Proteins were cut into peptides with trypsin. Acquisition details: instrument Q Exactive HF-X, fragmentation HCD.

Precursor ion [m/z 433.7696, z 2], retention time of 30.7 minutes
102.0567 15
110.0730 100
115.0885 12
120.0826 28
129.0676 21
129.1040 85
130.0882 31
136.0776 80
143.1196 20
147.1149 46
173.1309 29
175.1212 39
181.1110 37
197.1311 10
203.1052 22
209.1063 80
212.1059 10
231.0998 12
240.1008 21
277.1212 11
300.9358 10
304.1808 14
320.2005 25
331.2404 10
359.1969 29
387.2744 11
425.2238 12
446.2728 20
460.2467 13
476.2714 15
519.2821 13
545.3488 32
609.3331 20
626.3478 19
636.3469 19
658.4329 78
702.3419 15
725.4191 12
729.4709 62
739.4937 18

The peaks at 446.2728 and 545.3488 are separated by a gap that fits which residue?
Peak-to-peak difference 99.0760; matches valine (V), residue mass 99.0684.

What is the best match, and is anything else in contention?
* HAIVASIR (confident)

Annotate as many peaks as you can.
110.0730: immonium H
209.1063: b2
658.4329: y6
729.4709: y7
175.1212: y1
181.1110: a2
545.3488: y5
446.2728: y4
304.1808: b3-H2O

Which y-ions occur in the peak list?
y1, y4, y5, y6 and y7.

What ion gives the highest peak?
m/z 110.0730 is due to immonium H, that is, the immonium ion of histidine.

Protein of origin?
Amino acid permease (KII88_07100, A0AB35G0I8, Leuconostoc gelidum), residues 232 to 239; the same sequence is also encoded elsewhere (other genes: 1).

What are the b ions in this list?
b2.